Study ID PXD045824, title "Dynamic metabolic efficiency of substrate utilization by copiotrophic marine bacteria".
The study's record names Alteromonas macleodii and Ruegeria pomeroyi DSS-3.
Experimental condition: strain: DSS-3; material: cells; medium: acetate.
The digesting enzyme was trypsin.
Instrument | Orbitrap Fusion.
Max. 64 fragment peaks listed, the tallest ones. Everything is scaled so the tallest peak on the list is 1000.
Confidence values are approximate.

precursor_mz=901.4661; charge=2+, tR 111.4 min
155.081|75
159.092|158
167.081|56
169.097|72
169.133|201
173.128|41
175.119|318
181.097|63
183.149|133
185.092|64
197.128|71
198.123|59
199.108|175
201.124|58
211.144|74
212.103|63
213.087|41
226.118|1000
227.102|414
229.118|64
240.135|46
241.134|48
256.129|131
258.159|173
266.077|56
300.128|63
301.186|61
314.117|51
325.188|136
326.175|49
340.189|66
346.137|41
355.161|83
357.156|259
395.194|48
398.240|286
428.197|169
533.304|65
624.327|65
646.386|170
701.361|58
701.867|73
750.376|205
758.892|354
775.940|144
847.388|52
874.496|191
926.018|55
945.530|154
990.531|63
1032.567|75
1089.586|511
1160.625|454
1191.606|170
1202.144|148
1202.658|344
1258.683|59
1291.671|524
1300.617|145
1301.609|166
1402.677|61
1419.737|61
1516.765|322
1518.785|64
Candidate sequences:
* WVPQMAGSAEVLSGITR: firm, 99%
Formula: C79H128N22O24S
Calculated mass: 1800.9193 Da
Mass error: -0.9 ppm
Matched intensity: 46%
Bonds covered: 11 of 16
Measured neutral mass: 1800.918 Da
Order not shown by the fragments: W1-V2, E10-V11, S13-T16
Peaks accounted for: {"y1": 175.119, "y5": 533.304, "y6": 646.386, "y8": 874.496, "y9": 945.530, "y10": 1032.567, "y11": 1089.586, "y12": 1160.625, "y13": 1291.671, "y14": 1419.737, "y15": 1516.765, "y15++": 758.892, "y14-H2O++": 701.361, "y15-NH3++": 750.376, "a2": 258.159, "internal VPQ": 325.188, "internal PQM": 357.156, "internal PQMA": 428.197, "immonium W": 159.092, "y14-H2O++ isotope": 701.867}